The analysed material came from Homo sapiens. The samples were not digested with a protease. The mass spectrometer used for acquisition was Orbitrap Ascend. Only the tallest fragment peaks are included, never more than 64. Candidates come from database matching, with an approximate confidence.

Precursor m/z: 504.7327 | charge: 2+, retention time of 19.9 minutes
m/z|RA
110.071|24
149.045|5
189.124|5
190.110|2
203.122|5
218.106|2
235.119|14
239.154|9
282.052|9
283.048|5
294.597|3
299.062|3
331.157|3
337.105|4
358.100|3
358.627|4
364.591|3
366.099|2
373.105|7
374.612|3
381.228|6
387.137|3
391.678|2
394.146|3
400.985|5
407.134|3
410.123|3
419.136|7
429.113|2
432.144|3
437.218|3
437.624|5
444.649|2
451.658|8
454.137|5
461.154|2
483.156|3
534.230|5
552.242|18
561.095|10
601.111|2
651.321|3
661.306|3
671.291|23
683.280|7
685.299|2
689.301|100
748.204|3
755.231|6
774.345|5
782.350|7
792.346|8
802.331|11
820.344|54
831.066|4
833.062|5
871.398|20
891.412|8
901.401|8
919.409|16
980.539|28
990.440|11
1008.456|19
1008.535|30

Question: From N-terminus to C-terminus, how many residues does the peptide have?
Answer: The peptide has 9 residues.

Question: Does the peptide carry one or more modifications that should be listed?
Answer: No modifications to list.

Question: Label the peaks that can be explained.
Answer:
H immonium	110.071
y2	189.124
b2	235.119
b5-H2O	534.230
b5	552.242
a6	661.306
b6-H2O	671.291
PSTEHM internal	683.280
b6	689.301
y7	774.345
a7	792.346
b7-H2O	802.331
b7	820.344
y8	871.398
a8	891.412
b8-H2O	901.401
b8	919.409
parent	1008.456

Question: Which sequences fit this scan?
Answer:
1. HPSTEHMVA 0.99

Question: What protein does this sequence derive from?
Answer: Activating molecule in BECN1-regulated autophagy protein 1 (AMBRA1, Q9C0C7), residues 968 to 976.

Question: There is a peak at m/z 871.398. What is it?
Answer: That peak, m/z 871.398, is y8: the last 8 residues (PSTEHMVA), charge 1+.